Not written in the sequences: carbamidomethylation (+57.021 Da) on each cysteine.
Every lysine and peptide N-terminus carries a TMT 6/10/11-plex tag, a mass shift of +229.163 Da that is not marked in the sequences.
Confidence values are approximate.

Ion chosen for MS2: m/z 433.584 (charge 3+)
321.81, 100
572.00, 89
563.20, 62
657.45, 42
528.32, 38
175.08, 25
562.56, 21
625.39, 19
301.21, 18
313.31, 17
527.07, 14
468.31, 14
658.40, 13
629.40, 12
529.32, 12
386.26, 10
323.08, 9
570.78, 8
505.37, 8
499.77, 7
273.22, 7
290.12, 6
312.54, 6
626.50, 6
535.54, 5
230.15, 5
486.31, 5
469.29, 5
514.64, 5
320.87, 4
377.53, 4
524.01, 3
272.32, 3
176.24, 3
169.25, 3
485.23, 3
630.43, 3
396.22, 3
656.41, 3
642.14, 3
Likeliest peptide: ALNEPVRDR, probability 0.99
Modified residues: only the fixed ones | Theoretical neutral mass: 1297.7305 Da | Matched intensity: 55% | Backbone bonds with an ion: 5 of 8 | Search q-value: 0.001 | Protein match: 60S ribosomal protein L12 (PCAL00307_LOCUS19208, A0A6U1JTJ0) | Location: 84-92 | Species: Pelagomonas calceolata
Explained peaks:
175.08	y1
290.12	y2
321.81	y5++
499.77	y8++
301.21	b1
528.32	b3
657.45	b4
505.37	b7++
563.20	b8++
396.22	b2-H2O
386.26	a2 or y6++
529.32	b3 iso1
658.40	b4 iso1

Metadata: The material is from Pelagomonas calceolata. The sample: strain: CCMP1756; material: cells; medium: Aquil synthetic seawater; mixed conditions: iron replete, deplete and resupply at high and low light, day and night, plus pooled reference; fraction: 3. The proteins underwent trypsin digestion. Tandem mass spectra were obtained on LTQ Orbitrap Velos by means of CID fragmentation. Expect fragment mass errors of up to 0.5 m/z.